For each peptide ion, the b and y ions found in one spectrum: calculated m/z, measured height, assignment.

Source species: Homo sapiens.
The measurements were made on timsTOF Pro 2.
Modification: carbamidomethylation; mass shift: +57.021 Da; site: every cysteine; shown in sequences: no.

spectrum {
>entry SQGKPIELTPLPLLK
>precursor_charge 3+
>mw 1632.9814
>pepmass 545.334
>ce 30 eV
(273.119,103) b_3
(340.739,87) y_6++
(373.281,76) y_3
(401.214,136) b_4
(427.243,179) b_8++
(470.334,505) y_4
(526.293,123) b_10++
(583.418,72) y_5
(611.351,237) b_6
(617.394,150) y_11++
(680.471,999) y_6
(709.953,112) y_13++
(740.394,295) b_7
(773.982,188) y_14++
(781.518,268) y_7
(853.478,208) b_8
(894.602,118) y_8
(954.525,107) b_9
(1023.645,110) y_9
(1136.729,51) y_10
(1233.782,112) y_11
}

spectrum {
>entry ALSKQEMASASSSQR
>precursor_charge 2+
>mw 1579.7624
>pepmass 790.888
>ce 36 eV
(400.255,510) b_4
(477.242,999) y_4
(528.314,109) b_5
(564.274,456) y_5
(635.311,500) y_6
(657.357,717) b_6
(722.343,673) y_7
(788.397,261) b_7
(793.380,532) y_8
(859.434,847) b_8
(924.420,510) y_9
(946.466,402) b_9
(1053.463,467) y_10
(1181.521,554) y_11
(1191.567,576) b_12
(1309.616,434) y_12
(1406.658,109) b_14
}

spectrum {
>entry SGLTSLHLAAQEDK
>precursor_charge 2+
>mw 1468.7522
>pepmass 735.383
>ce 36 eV
(258.145,812) b_3
(262.140,928) y_2
(359.193,785) b_4
(391.182,437) y_3
(519.241,482) y_4
(559.309,678) b_6
(590.278,473) y_5
(661.315,999) y_6
(696.367,785) b_7
(774.399,357) y_7
(809.452,277) b_8
(880.489,214) b_9
(911.458,776) y_8
(951.526,330) b_10
(1024.542,571) y_9
(1079.584,437) b_11
(1111.574,187) y_10
(1208.627,473) b_12
(1212.622,473) y_11
(1323.654,205) b_13
}

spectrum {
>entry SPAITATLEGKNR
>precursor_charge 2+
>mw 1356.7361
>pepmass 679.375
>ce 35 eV
(256.129,340) b_3
(369.213,282) b_4
(417.257,267) y_3
(470.261,398) b_5
(474.278,345) y_4
(541.298,125) b_6
(603.321,272) y_5
(642.346,110) b_7
(716.405,371) y_6
(817.453,643) y_7
(888.490,282) y_8
(941.494,146) b_10
(989.537,999) y_9
(1069.589,52) b_11
(1102.621,330) y_10
(1173.659,220) y_11
(1183.632,162) b_12
(1270.711,220) y_12
}

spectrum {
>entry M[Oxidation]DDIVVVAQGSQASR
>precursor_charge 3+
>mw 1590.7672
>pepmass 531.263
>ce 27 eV
(402.702,304) y_8++
(452.236,267) y_9++
(689.317,459) b_6
(788.386,229) b_7
(804.396,999) y_8
(903.464,257) y_9
}

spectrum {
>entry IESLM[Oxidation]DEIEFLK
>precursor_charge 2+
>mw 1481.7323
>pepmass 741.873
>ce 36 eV
(243.134,424) b_2
(260.197,340) y_2
(330.166,490) b_3
(407.265,333) y_3
(443.250,235) b_4
(536.308,999) y_4
(590.285,78) b_5
(649.392,418) y_5
(705.312,327) b_6
(778.435,307) y_6
(834.355,300) b_7
(893.461,202) y_7
(947.439,248) b_8
(1040.497,340) y_8
(1076.482,457) b_9
(1153.581,183) y_9
(1223.550,157) b_10
(1240.613,555) y_10
(1369.656,327) y_11
}